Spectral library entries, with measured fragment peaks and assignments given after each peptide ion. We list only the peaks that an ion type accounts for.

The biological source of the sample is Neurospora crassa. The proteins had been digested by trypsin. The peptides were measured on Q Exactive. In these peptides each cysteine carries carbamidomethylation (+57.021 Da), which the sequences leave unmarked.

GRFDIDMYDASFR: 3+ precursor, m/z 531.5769
  m/z: 104.054; rel_int: 243; label: imm M
  m/z: 120.081; rel_int: 395; label: imm F
  m/z: 136.076; rel_int: 999; label: imm Y
  m/z: 158.093; rel_int: 142; label: y1-NH3
  m/z: 175.120; rel_int: 471; label: y1
  m/z: 197.103; rel_int: 76; label: b2-NH3
  m/z: 201.124; rel_int: 104; label: DI-CO internal
  m/z: 207.114; rel_int: 92; label: SF-CO internal
  m/z: 229.118; rel_int: 73; label: DI internal
  m/z: 235.108; rel_int: 181; label: SF internal
  m/z: 305.162; rel_int: 122; label: y2-NH3
  m/z: 322.188; rel_int: 30; label: y2
  m/z: 392.193; rel_int: 55; label: y3-NH3
  m/z: 409.221; rel_int: 136; label: y3
  m/z: 462.244; rel_int: 68; label: y4-H2O
  m/z: 476.224; rel_int: 321; label: b4
  m/z: 480.258; rel_int: 415; label: y4
  m/z: 589.308; rel_int: 97; label: b5
  m/z: 595.284; rel_int: 464; label: y5
  m/z: 704.338; rel_int: 759; label: b6
  m/z: 758.347; rel_int: 180; label: y6
  m/z: 807.378; rel_int: 65; label: a7
  m/z: 835.378; rel_int: 145; label: b7
Est. probability: 99%

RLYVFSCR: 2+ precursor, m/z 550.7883
  m/z: 120.083; rel_int: 355; label: imm F
  m/z: 133.045; rel_int: 44; label: imm C(cam)
  m/z: 136.078; rel_int: 555; label: imm Y
  m/z: 157.109; rel_int: 101; label: y1-H2O
  m/z: 158.093; rel_int: 163; label: y1-NH3
  m/z: 175.119; rel_int: 999; label: y1
  m/z: 253.167; rel_int: 75; label: b2-NH3
  m/z: 270.193; rel_int: 39; label: b2
  m/z: 318.123; rel_int: 62; label: y2-NH3
  m/z: 405.155; rel_int: 38; label: y3-NH3
  m/z: 532.328; rel_int: 52; label: b4
  m/z: 542.275; rel_int: 176; label: parent-NH3^2
  m/z: 569.255; rel_int: 47; label: y4
  m/z: 679.389; rel_int: 55; label: b5
Est. probability: 99%